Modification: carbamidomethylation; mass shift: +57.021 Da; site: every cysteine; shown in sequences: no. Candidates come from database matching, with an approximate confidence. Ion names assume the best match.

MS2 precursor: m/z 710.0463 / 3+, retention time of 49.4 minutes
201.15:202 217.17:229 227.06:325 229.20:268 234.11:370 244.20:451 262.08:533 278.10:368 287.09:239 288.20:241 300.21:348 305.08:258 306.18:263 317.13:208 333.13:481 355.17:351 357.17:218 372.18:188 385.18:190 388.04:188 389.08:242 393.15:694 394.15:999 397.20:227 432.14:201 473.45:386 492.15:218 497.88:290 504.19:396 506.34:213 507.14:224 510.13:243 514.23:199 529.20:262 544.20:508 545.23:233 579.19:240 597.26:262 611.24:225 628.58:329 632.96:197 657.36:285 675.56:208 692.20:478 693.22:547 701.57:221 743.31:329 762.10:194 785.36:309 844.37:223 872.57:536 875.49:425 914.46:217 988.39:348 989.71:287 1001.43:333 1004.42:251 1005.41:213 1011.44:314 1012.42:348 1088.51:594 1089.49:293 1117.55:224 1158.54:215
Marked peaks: 544.20 [y5+] | 657.36 [y6+] | 785.36 [y7+] | 393.15 [y7++] | 914.46 [y8+] | 1011.44 [y9+] | 506.34 [y9++] | 875.49 [b8+] | 1004.42 [b9+] | 1117.55 [b10+] | 385.18 [y3-NH3+] | 545.23 [y5+ 13C]
Match: KITPCFAGELPEQLAALNR
P(correct): 0.99
Next best: nothing close
PTMs: only the fixed ones
Precursor error: +1.1 ppm
Explained intensity: 19%
Species: Bacillus subtilis
Neutral mass: 2127.117 Da

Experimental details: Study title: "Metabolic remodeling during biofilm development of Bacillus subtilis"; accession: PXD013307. The sample originates from Bacillus subtilis subsp. subtilis NCIB 3610 = ATCC 6051 = DSM 10. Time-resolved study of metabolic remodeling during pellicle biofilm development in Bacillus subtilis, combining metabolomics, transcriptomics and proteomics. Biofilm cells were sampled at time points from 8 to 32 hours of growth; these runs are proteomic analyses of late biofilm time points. Experimental condition: strain: NCIB 3610; material: pellicle biofilm cells; time: 28 h. Protease used: trypsin. Tandem mass spectra were obtained by HCD. MS2 resolution: low (0.5 m/z tolerance).